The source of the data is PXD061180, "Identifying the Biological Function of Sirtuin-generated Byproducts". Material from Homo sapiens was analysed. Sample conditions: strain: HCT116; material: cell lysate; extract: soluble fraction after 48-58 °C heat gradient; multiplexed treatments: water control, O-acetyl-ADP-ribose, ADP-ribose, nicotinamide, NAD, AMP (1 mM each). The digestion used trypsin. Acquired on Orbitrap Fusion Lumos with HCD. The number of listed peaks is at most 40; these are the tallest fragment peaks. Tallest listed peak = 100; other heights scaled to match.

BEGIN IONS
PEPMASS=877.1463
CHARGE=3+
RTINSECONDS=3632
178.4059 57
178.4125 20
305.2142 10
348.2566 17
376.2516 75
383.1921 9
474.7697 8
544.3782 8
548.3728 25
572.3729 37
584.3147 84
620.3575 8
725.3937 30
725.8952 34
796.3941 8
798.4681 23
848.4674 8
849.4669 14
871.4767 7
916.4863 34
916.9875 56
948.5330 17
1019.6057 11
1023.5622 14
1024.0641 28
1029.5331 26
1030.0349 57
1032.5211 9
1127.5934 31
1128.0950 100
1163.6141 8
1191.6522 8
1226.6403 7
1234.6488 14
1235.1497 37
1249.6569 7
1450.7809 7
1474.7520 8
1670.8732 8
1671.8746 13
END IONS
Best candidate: (tmtpro)-APVPEPGLDLSLSPRPDSPQPR (probable, 90%)
Mods: a TMTpro tag on the N-terminus
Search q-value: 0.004
From protein: Protein phosphatase 1 regulatory subunit 35 (PPP1R35, Q8TAP8)
Protein positions: 35-56
Residues whose order the peaks leave open: P2-V3, P4-E5, P6-D9, L10-S11, L12-R15, P16-D17, S18-R22
Explained peaks: 584.3147: y5, 796.3941: y7, 1249.6569: y11, 725.3937: y13(2+), 916.4863: y17(2+), 1029.5331: y19(2+), 1127.5934: y21(2+), 376.2516: b1, 572.3729: b3, 798.4681: b5, 1023.5622: b17(2+), 1032.5211: y9-NH3, 348.2566: a1, 544.3782: a3, 871.4767: prec-NH3(3+), 383.1921: PGLD internal, 305.2142: whole tag, 725.8952: y13(2+) iso1, 916.9875: y17(2+) iso1, 1024.0641: b17(2+) iso1, 1030.0349: y19(2+) iso1